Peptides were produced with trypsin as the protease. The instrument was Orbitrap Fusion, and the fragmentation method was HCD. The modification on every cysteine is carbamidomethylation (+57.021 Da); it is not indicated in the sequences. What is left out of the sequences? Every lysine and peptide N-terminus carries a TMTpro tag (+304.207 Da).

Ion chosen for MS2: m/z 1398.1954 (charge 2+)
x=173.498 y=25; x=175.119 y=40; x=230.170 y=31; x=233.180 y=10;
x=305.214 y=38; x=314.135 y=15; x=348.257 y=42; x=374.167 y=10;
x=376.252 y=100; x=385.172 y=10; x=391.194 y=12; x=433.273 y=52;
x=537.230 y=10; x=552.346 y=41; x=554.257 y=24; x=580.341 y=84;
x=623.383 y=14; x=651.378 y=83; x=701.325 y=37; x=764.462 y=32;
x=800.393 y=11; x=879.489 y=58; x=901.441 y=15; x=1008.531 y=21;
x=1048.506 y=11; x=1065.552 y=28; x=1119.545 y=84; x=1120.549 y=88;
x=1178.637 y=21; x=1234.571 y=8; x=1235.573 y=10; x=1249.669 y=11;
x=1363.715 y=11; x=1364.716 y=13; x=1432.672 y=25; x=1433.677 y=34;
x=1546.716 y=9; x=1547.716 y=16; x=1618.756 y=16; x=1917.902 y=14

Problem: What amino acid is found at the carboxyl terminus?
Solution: Arginine (R)

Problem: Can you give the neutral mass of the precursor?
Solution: Result 2794.376 Da; calc: (m/z − 1.00728) × 2.

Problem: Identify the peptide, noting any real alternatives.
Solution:
#1 AGFALDEGLANPTDAFTVFYSER (confident)

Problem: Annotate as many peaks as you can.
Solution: y1 (175.119); intact tag (305.214); internal PTD (314.135); a1 (348.257); y3-NH3 (374.167); b1 (376.252); internal PTDA (385.172); y3 (391.194); b2 (433.273); y4-NH3 (537.230); a3 (552.346); y4 (554.257); b3 (580.341); a4 (623.383); b4 (651.378); y5 (701.325); b5 (764.462); y6 (800.393); b6 (879.489); y7 (901.441); b7 (1008.531); y8 (1048.506); b8 (1065.552); y9 (1119.545); y9 isotope (1120.549); b9 (1178.637); y10 (1234.571); y10 isotope (1235.573); b10 (1249.669); b11 (1363.715); b11 isotope (1364.716); y12 (1432.672); y12 isotope (1433.677); y13 (1546.716); y13 isotope (1547.716)